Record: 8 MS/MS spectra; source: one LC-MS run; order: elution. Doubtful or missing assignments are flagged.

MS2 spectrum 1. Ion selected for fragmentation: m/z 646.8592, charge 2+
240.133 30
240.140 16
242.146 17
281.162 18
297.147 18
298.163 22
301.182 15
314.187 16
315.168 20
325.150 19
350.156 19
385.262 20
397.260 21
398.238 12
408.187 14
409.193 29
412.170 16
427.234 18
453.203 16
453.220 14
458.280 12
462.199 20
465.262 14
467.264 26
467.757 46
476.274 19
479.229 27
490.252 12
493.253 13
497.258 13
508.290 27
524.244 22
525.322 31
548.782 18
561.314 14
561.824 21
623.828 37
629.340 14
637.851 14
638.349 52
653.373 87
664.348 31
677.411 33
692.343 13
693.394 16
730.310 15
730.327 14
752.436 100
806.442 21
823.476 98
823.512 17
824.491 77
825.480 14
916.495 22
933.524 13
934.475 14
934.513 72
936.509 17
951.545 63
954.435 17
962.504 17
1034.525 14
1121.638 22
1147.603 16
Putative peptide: GNGLQAVQQHIK
Reliability: 0.99
Not ruled out: none
Theoretical neutral mass: 1291.6997 Da
Precursor error: +3.2 ppm
Backbone bonds with an ion: 7 of 11
Residues whose order the peaks leave open: G1-N2, G3-L4, H10-K12
Fragment ions: 397.260 is y3 | 525.322 is y4 | 653.373 is y5 | 752.436 is y6 | 823.476 is y7 | 951.545 is y8 | 476.274 is y8^2 | 1121.638 is y10 | 561.314 is y10^2 | 508.290 is y4-NH3 | 806.442 is y7-NH3 | 934.513 is y8-NH3 | 467.757 is y8-NH3^2 | 325.150 is b4-NH3 | 453.203 is b5-NH3 | 524.244 is b6-NH3 | 637.851 is prec-H2O^2 | 638.349 is prec-NH3^2 | 493.253 is int(VQQH)

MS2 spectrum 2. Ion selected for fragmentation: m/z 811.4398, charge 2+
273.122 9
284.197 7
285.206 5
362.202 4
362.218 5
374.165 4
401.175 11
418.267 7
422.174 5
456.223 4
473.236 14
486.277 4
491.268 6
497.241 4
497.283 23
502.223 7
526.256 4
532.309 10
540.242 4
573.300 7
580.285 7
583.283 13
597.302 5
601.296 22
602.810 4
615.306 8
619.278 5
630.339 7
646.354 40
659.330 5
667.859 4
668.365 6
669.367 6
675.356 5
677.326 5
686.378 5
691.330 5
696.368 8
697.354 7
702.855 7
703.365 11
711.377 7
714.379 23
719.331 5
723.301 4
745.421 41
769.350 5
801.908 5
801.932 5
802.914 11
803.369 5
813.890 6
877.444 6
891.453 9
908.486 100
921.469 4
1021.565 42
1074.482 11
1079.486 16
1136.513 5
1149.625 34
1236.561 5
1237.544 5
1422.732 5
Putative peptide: VTSGQQIYVNNALSK
Reliability: 0.99
Not ruled out: none
Theoretical neutral mass: 1620.8471 Da
Precursor error: +11.0 ppm
Backbone bonds with an ion: 9 of 14
Residues whose order the peaks leave open: V1-T2, G4-Q5, A12-K15
Fragment ions: 418.267 is y4 | 532.309 is y5 | 646.354 is y6 | 745.421 is y7 | 908.486 is y8 | 1021.565 is y9 | 1149.625 is y10 | 667.859 is y12^2 | 711.377 is y13^2 | 473.236 is b5 | 601.296 is b6 | 714.379 is b7 | 877.444 is b8 | 891.453 is y8-NH3 | 630.339 is y11-H2O^2 | 702.855 is y13-NH3^2 | 583.283 is b6-H2O | 696.368 is b7-H2O | 697.354 is b7-NH3 | 573.300 is a6 | 802.914 is prec-NH3^2 | 273.122 is int(SGQ) | 374.165 is int(TSGQ) | 668.365 is y12^2 isotope

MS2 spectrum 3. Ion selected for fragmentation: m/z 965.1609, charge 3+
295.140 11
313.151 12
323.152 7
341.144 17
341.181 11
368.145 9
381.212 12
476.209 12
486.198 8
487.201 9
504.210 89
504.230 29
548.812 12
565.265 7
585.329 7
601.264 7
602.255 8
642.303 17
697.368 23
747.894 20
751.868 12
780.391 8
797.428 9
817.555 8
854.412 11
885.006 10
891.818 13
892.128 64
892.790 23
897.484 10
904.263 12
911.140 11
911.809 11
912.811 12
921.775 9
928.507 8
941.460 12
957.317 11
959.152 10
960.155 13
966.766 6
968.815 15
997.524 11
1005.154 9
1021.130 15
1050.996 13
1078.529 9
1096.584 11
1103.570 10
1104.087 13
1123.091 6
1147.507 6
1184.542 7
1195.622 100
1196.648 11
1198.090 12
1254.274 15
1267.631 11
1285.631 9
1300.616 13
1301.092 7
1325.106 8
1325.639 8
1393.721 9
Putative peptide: YGPGEPSPVSETVVTPEAAPEKNPVDVK
Reliability: 0.90
Not ruled out: none
Theoretical neutral mass: 2892.4393 Da
Precursor error: +7.5 ppm
Backbone bonds with an ion: 9 of 27
Residues whose order the peaks leave open: Y1-E5, P8-E11, T12-V13, P16-A18, A19-P20, E21-K28
Fragment ions: 928.507 is y8 | 1096.584 is y10 | 548.812 is y10^2 | 1393.721 is y13 | 697.368 is y13^2 | 747.894 is y14^2 | 797.428 is y15^2 | 897.484 is y17^2 | 1103.570 is y21^2 | 1195.622 is y23^2 | 504.210 is b5 | 601.264 is b6 | 1300.616 is b13 | 486.198 is b5-H2O | 476.209 is a5 | 959.152 is prec-H2O^3 | 341.144 is int(GPGE) | 381.212 is int(PSPV)

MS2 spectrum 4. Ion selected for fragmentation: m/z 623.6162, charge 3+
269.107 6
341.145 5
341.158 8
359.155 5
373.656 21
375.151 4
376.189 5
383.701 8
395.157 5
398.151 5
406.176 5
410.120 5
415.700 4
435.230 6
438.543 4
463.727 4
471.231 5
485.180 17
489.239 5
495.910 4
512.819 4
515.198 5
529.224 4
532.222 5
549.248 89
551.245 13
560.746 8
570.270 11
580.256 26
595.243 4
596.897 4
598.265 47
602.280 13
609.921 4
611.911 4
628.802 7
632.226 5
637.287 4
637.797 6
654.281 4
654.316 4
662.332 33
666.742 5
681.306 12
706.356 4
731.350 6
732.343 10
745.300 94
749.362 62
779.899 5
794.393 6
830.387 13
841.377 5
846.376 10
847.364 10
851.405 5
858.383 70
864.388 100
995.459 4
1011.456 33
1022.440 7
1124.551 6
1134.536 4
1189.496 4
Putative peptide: MHESLM[+15.9949]LFDSIC[+71.0371]NNK
Reliability: 0.99
Not ruled out: none
Theoretical neutral mass: 1867.8267 Da
Precursor error: +0.1 ppm
Backbone bonds with an ion: 10 of 14
Residues whose order the peaks leave open: M1-H2, C12-K15
Fragment ions: 549.248 is y4 | 662.332 is y5 | 749.362 is y6 | 864.388 is y7 | 1011.456 is y8 | 1124.551 is y9 | 269.107 is b2 | 398.151 is b3 | 485.180 is b4 | 598.265 is b5 | 745.300 is b6 | 858.383 is b7 | 560.746 is b9^2 | 532.222 is y4-NH3 | 731.350 is y6-H2O | 732.343 is y6-NH3 | 846.376 is y7-H2O | 847.364 is y7-NH3 | 580.256 is b5-H2O | 681.306 is b6-CH4SO | 794.393 is b7-CH4SO | 1189.496 is b10-H2O | 570.270 is a5 | 830.387 is a7 | 602.280 is prec-CH4SO^3 | 376.189 is int(LFD)

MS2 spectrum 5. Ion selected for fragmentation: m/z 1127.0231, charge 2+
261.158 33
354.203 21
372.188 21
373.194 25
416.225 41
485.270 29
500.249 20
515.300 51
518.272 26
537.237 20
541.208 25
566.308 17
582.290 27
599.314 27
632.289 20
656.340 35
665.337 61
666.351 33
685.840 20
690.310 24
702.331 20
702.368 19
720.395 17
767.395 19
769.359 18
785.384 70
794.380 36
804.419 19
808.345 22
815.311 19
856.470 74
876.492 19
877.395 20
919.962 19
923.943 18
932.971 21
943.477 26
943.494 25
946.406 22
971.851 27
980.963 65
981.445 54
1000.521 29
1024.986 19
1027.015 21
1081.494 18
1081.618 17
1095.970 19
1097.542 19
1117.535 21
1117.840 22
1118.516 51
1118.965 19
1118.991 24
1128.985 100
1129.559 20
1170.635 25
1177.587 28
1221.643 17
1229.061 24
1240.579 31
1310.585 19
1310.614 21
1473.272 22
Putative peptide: SGGAVLNGEGTATNTEEFWANK
Reliability: 0.90
Not ruled out: none
Theoretical neutral mass: 2252.0346 Da
Precursor error: -1.3 ppm
Backbone bonds with an ion: 10 of 21
Residues whose order the peaks leave open: S1-V5, G10-T11, A12-E16, W19-A20, N21-K22
Fragment ions: 261.158 is y2 | 518.272 is y4 | 665.337 is y5 | 794.380 is y6 | 1310.614 is y11 | 372.188 is b5 | 485.270 is b6 | 599.314 is b7 | 656.340 is b8 | 785.384 is b9 | 582.290 is b7-NH3 | 1097.542 is b13-H2O | 1118.516 is prec-NH3^2

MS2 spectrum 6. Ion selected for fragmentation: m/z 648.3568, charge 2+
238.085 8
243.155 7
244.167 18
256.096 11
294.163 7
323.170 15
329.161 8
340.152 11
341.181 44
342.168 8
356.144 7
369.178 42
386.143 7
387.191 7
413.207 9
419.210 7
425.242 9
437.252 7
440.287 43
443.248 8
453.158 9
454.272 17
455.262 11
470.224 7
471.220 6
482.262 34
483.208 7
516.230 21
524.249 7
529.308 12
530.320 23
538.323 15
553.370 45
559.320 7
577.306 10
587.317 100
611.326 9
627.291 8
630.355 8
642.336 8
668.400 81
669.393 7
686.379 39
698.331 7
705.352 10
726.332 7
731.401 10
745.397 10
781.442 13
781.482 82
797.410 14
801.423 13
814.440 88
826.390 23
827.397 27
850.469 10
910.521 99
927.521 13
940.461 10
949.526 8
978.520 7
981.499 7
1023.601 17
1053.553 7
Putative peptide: [-17.0265]-QGSLIQVPSVER
Reliability: 0.90
Not ruled out: none
Theoretical neutral mass: 1294.6881 Da
Precursor error: +8.4 ppm
Backbone bonds with an ion: 5 of 11
Residues whose order the peaks leave open: Q1-S3, P8-R12
Fragment ions: 587.317 is y5 | 686.379 is y6 | 814.440 is y7 | 927.521 is y8 | 256.096 is b3 | 369.178 is b4 | 482.262 is b5 | 797.410 is y7-NH3 | 455.262 is y8-H2O^2 | 1023.601 is y9-NH3 | 238.085 is b3-H2O | 341.181 is a4 | 413.207 is int(PSVE)
Likely also present: EGSIEIDIPVPK, charge 2, m/z 648.86; its peaks: 244.167 is y2 | 387.191 is b4 | 440.287 is y4 | 516.230 is b5 | 553.370 is y5 | 668.400 is y6 | 781.482 is y7 | 910.521 is y8 | 1053.553 is b10

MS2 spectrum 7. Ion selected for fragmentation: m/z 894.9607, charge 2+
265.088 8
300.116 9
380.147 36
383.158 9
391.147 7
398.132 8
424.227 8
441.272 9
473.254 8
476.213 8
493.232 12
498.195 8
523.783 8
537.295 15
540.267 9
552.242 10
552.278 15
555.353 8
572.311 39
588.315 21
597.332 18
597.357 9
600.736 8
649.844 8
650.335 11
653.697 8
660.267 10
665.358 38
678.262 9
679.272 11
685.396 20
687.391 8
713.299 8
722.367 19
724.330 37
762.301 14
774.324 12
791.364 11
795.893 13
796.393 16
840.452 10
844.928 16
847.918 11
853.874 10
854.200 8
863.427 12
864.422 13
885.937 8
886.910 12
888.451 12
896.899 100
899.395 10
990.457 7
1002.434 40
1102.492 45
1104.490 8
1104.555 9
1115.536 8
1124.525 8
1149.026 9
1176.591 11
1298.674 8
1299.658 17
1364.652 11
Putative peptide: TPPQIQPFSQDDFLR
Reliability: 0.70
Not ruled out: TRSRSPESQVIGENTK, probability 0.05
Another sequence also explains some of the peaks.
Fragment ions (first sequence): 1124.525 is y9 | 795.893 is y13^2 | 537.295 is b5 | 665.358 is b6 | 885.937 is prec-H2O^2 | 796.393 is y13^2 isotope

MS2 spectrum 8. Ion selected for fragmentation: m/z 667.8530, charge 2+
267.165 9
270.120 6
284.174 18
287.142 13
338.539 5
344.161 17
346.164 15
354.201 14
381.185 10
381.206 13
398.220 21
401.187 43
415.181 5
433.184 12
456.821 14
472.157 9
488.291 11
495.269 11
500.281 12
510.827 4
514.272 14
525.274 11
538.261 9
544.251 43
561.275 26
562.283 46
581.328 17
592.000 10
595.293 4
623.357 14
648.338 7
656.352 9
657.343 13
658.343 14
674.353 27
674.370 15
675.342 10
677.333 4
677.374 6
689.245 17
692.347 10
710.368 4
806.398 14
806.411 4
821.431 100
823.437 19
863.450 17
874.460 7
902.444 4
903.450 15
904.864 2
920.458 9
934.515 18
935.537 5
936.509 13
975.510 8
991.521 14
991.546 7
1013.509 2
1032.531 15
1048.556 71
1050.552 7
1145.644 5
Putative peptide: [+42.0106]-MIGGLFIYNHK
Reliability: 0.99
Not ruled out: none
Theoretical neutral mass: 1333.6853 Da
Precursor error: +4.6 ppm
Backbone bonds with an ion: 9 of 10
Residues whose order the peaks leave open: H10-K11
Fragment ions: 284.174 is y2 | 398.220 is y3 | 561.275 is y4 | 674.370 is y5 | 821.431 is y6 | 934.515 is y7 | 991.546 is y8 | 1048.556 is y9 | 581.328 is y10^2 | 287.142 is b2 | 344.161 is b3 | 401.187 is b4 | 514.272 is b5 | 381.185 is y3-NH3 | 544.251 is y4-NH3 | 657.343 is y5-NH3

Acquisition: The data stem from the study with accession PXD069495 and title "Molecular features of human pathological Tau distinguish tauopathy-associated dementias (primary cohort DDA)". The analysed material came from Homo sapiens. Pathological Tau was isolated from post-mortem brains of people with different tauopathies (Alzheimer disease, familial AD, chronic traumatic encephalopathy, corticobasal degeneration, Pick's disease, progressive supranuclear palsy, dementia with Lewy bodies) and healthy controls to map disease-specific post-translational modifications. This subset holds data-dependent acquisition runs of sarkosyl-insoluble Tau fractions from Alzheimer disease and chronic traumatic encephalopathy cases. Experimental condition: material: cerebral cortex; clinical group: chronic traumatic encephalopathy; extract: sarkosyl-insoluble fraction. Peptides were generated by digestion with trypsin. Acquired on timsTOF Pro.